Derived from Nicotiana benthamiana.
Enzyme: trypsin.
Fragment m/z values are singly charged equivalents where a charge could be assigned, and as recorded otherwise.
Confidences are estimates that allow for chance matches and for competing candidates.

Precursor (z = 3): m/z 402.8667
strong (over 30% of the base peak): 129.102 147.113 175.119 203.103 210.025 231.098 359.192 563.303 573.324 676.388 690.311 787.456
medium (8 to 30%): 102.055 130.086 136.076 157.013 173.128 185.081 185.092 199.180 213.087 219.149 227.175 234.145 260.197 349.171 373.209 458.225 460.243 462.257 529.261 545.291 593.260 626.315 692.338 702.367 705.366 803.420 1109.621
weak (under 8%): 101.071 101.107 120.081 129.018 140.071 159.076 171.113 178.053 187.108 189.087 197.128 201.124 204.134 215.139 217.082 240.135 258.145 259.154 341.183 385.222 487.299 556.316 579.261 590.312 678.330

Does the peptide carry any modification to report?
The answer is no.

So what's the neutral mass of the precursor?
1205.578 Da. Working: subtract the proton mass 1.00728 from the m/z, then multiply by 3.

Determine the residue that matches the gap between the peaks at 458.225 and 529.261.
Between the peaks lies a gap of 71.036, matching alanine (A), for which the residue mass is 71.037.

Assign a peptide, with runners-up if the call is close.
- KEEAASELDSK (99%)

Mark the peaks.
101.11 = a1, 102.06 = Imm-E, 129.10 = y1-H2O, 130.09 = y1-NH3, 147.11 = y1, 185.09 = b3-H2O++, 234.15 = y2, 240.14 = b2-H2O, 258.15 = b2, 349.17 = y3, 359.19 = a3, 458.23 = b4, 462.26 = y4, 529.26 = b5, 678.33 = y6

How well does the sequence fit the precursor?
Computed m/z 402.8665, giving +0.6 ppm error.

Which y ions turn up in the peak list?
y1, y2, y3, y4 and y6.

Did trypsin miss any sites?
Missed after K1; count 1.

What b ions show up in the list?
b2, b4 and b5.